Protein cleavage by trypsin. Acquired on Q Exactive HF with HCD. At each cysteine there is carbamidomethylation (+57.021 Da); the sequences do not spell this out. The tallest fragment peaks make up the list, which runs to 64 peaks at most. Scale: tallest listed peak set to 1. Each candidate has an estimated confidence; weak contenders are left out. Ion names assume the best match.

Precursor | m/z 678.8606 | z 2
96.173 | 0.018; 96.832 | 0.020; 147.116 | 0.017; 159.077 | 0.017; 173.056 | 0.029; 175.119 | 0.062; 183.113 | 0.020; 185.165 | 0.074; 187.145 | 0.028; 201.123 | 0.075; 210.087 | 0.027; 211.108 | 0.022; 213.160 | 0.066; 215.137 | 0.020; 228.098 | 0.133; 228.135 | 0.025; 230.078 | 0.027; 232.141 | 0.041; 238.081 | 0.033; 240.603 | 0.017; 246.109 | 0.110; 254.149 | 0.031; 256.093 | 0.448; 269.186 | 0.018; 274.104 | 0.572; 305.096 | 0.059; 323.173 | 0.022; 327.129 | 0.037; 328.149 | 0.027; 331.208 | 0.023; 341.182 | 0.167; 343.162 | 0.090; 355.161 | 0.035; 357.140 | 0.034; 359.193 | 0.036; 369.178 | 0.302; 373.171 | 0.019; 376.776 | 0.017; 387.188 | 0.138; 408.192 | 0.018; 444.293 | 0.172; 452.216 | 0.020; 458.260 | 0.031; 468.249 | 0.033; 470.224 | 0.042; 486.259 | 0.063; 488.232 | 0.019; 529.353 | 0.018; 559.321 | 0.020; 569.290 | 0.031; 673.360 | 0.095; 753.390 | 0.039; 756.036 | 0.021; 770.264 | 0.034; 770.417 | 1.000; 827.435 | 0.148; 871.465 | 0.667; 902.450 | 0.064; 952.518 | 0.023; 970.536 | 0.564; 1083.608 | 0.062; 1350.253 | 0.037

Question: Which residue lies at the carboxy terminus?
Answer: Arginine, written R.

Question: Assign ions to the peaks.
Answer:
ion	m/z
y8	770.42
y9	871.47
b3	274.10
y10	970.54
b3-H2O	256.09
b4-H2O	369.18
y4	444.29
b4	387.19
a3	246.11
y7	673.36
internal GGDI	343.16
internal VT	201.12
internal IV-CO	185.17
internal IV	213.16
b5	486.26
y11	1083.61
y1	175.12
y2	232.14
y8-NH3	753.39
internal PGGD	327.13
a4	359.19
b5-H2O	468.25
a5	458.26
b6-H2O	569.29
b2	173.06
internal TI-CO	187.15
internal GGD	230.08
y3	331.21
y10-H2O	952.52
internal VT-H2O	183.11
y5	559.32
internal TI	215.14
internal GT	159.08

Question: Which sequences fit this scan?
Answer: DGTIVTPGGDIVGR
Confidence: 99%

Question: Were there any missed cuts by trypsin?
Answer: Zero.

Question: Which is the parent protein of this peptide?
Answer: DUF6987 domain-containing protein (SMACR_01815, A0A8S9A5T4), residues 627 to 640.

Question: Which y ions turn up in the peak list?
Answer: y1, y2, y3, y4, y5, y7, y8, y9, y10 and y11.

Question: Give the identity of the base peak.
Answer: At m/z 770.417: y8, corresponding to the last 8 residues (PGGDIVGR), charge 1+.